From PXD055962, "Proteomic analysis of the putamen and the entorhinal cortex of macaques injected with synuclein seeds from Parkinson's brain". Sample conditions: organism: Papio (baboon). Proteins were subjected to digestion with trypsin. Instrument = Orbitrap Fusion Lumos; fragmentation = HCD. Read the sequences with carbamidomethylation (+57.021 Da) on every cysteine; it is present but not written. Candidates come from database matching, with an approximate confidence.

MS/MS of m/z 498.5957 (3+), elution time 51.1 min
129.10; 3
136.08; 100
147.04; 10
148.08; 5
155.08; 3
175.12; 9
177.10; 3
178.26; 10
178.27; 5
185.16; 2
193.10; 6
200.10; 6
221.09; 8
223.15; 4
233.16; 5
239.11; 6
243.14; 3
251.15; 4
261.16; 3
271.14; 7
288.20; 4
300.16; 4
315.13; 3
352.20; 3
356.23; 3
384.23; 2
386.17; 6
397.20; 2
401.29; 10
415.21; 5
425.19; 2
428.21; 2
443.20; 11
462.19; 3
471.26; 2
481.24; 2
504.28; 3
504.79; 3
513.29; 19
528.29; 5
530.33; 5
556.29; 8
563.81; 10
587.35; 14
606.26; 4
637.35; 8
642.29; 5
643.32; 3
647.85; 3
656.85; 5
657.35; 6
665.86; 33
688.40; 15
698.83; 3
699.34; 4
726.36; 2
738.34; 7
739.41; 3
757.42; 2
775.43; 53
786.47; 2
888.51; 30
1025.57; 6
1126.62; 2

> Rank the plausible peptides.
YGFTHLSTGELLR - 99%

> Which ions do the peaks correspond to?
Y immonium (136.08) | y7 (775.43) | y12(2+) (665.86) | y8 (888.51) | y9(2+) (513.29) | y6 (688.40) | y5 (587.35) | int GFTH (443.20) | y10(2+) (563.81) | y3 (401.29) | y1 (175.12) | y11(2+) (637.35) | b2 (221.09) | a2 (193.10) | int TH (239.11) | y9 (1025.57) | y12-18(2+) isotope (657.35) | y12-18(2+) (656.85) | y4 (530.33) | int GEL (300.16) | b5 (606.26) | int HL (251.15) | int HL-28 (223.15) | y2 (288.20) | y9-18(2+) isotope (504.79) | int THL (352.20) | y9-18(2+) (504.28) | y7-18 (757.42) | y10 (1126.62)